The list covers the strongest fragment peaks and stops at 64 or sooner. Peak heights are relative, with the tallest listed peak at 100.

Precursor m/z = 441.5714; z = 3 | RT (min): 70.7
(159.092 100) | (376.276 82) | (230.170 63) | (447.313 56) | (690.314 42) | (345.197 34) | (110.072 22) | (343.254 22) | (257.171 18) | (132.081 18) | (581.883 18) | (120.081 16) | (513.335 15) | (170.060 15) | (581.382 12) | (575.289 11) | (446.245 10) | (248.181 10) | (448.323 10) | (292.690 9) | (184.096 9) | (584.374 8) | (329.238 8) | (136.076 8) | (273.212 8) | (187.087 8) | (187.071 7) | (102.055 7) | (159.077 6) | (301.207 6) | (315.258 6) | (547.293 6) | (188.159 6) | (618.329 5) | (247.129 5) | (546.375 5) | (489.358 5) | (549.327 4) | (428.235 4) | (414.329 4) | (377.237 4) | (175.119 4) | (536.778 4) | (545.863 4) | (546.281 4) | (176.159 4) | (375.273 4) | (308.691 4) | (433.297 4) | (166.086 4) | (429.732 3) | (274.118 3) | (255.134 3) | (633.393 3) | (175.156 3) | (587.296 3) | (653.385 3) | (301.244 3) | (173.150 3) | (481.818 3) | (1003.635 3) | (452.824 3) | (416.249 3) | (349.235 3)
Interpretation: [TMT6plex]-N[Deamidated]TEDWAK[TMT6plex] [99%]
Chemical formula: C53[13C]8H93N11[15N]2O19
Explained intensity: 53%
Bonds covered: 6 of 6
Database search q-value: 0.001
Neutral mass: 1321.692 Da
Ion assignments: 159.092 immonium W, 376.276 y1, 230.170 intact tag, 447.313 y2, 690.314 b4, 345.197 b1, 575.289 b3, 446.245 b2, 102.055 immonium E, 547.293 a3, 428.235 b2-H2O, 633.393 y3

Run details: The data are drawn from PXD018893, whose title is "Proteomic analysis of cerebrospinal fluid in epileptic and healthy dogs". Biological source: Canis lupus familiaris. Cerebrospinal fluid proteomes of healthy dogs, dogs with idiopathic epilepsy with or without antiepileptic medication, and dogs with seizures due to structural brain abnormalities were compared. Individual samples were TMT-labelled and multiplexed with a pooled internal standard. Sample conditions: material: cerebrospinal fluid. Proteins were subjected to digestion with trypsin. Instrument = Q Exactive Plus.